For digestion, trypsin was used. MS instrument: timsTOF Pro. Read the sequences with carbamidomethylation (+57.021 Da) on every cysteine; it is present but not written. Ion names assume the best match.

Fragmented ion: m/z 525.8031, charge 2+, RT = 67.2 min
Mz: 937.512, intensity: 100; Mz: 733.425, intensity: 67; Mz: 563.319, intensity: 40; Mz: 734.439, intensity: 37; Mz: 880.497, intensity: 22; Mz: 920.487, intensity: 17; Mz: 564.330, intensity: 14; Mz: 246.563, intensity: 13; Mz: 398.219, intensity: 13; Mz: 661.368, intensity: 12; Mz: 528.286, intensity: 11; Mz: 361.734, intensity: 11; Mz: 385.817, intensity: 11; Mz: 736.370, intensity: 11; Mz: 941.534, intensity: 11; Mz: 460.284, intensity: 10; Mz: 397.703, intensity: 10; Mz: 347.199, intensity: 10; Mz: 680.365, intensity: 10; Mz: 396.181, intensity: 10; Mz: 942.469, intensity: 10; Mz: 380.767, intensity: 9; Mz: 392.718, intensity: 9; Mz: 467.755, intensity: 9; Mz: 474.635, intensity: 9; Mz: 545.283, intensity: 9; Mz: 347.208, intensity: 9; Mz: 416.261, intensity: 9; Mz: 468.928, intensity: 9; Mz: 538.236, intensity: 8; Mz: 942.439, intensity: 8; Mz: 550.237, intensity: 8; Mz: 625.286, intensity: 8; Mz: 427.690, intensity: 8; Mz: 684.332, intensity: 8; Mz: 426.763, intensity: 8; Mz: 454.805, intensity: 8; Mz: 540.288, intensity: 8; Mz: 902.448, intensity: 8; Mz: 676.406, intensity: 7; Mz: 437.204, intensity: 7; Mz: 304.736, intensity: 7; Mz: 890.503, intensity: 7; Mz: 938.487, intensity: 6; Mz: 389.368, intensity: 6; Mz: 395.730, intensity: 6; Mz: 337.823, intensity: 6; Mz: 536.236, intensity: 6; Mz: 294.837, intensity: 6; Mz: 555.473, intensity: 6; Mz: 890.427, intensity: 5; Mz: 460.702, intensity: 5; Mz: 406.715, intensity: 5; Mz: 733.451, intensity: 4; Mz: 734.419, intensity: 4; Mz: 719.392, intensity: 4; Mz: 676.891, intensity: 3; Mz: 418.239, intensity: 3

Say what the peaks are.
- 416.261: y3
- 563.319: y4
- 676.406: y5
- 733.425: y6
- 880.497: y7
- 920.487: y8-NH3
- 937.512: y8

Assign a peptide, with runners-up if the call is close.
{"IGFGLFQIR": "very strong"}

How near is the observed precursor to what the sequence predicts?
The mass error is -10.0 ppm, as the calculated m/z is 525.8084.